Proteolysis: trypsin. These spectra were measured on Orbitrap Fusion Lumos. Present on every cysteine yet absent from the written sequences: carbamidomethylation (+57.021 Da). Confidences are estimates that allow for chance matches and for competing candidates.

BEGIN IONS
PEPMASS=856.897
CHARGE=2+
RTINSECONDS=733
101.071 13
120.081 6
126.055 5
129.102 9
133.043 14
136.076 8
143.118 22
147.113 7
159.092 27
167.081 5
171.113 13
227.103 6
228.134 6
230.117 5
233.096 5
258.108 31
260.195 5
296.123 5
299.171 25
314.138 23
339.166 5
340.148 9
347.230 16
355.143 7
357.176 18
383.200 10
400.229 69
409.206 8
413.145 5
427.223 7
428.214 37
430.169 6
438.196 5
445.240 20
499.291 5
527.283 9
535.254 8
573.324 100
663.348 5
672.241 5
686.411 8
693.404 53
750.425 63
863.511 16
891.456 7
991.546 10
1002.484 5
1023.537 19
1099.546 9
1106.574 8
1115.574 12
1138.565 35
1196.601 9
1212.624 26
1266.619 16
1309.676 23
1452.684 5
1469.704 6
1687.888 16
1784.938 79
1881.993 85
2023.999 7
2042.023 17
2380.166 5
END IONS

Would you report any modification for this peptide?
No, none to report.

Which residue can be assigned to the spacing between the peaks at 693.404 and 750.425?
The spacing comes out at 57.021. That corresponds to glycine (G), residue mass 57.021.

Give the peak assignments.
400.229 -> y4; 499.291 -> y5 +V; 693.404 -> y7 +PP; 750.425 -> y8 +G; 863.511 -> y9 +L; 1023.537 -> y10 +C; 1138.565 -> y11 +D; 1266.619 -> y12 +Q; 1452.684 -> y13 +W; 383.200 -> y4-NH3; 672.241 -> b5-H2O; 233.096 -> a2; 430.169 -> int WQD; 101.071 -> immonium Q; 133.043 -> immonium C(cam); 159.092 -> immonium W

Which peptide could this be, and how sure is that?
#1 EMWQDCLGPPVPGAR [almost certain]

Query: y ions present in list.
y4, y5, y7, y8, y9, y10, y11, y12 and y13.

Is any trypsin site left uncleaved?
No site was missed.

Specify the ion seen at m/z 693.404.
Assignment for m/z 693.404: y7, i.e. the last 7 residues (PPVPGAR), charge 1+.